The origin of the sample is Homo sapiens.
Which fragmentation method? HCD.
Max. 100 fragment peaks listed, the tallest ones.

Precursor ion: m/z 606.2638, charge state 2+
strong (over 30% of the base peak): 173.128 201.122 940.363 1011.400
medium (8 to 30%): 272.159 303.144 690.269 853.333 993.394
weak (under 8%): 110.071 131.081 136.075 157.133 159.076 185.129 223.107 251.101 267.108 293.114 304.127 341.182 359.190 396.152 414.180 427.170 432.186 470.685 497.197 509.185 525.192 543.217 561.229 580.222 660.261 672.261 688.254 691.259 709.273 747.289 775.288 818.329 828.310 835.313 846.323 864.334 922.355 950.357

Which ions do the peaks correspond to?
* 110.071 = imm H
* 131.081 = internal AS-CO
* 136.075 = imm Y
* 157.133 = internal LA-CO
* 159.076 = internal AS
* 173.128 = a2+
* 185.129 = internal LA
* 201.122 = b2+
* 223.107 = internal SY-CO
* 251.101 = internal SY
* 267.108 = internal EH
* 272.159 = b3+
* 293.114 = internal YE
* 303.144 = y2+
* 341.182 = b4-H2O+
* 359.190 = b4+
* 396.152 = internal EEH
* 414.180 = y3-H2O+
* 427.170 = y6++
* 432.186 = y3+
* 470.685 = y7++
* 497.197 = y8-H2O++
* 509.185 = internal SYEE
* 525.192 = internal EEEH
* 543.217 = y4-H2O+
* 561.229 = y4+
* 672.261 = y5-H2O+
* 690.269 = y5+
* 853.333 = y6+
* 922.355 = y7-H2O+
* 940.363 = y7+
* 993.394 = y8-H2O+
* 1011.400 = y8+

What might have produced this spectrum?
#1 SLASYEEEHF - 0.99